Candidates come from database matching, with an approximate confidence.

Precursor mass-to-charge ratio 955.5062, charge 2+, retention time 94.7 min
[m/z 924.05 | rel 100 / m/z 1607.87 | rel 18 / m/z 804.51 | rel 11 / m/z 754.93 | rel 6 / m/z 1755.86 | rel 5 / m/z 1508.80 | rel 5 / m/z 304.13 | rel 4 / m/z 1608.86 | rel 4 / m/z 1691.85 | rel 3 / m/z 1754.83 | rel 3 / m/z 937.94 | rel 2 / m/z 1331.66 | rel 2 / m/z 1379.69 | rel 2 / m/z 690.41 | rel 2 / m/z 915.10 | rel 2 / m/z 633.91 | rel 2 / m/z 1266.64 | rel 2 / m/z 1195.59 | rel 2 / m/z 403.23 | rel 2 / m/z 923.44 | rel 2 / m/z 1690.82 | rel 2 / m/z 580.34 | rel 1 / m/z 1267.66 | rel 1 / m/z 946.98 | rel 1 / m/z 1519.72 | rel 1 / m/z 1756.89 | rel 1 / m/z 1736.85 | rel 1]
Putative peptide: (tmtpro)-STSPWEIAM(ox)LVAER
ID confidence: 60%
Next best: (tmtpro)-PEVVEGMERIYQR, 10%
Assigned peaks (top candidate):
mz,ion
304.13,y2
580.34,b3

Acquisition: Origin (species): Streptomyces formicae. Conditions of this sample: material: whole-cell biomass; medium: SFM agar; time: 5 days growth. The protease here was trypsin. Instrument: Orbitrap Eclipse, CID. Expect fragment mass errors of up to 0.5 m/z.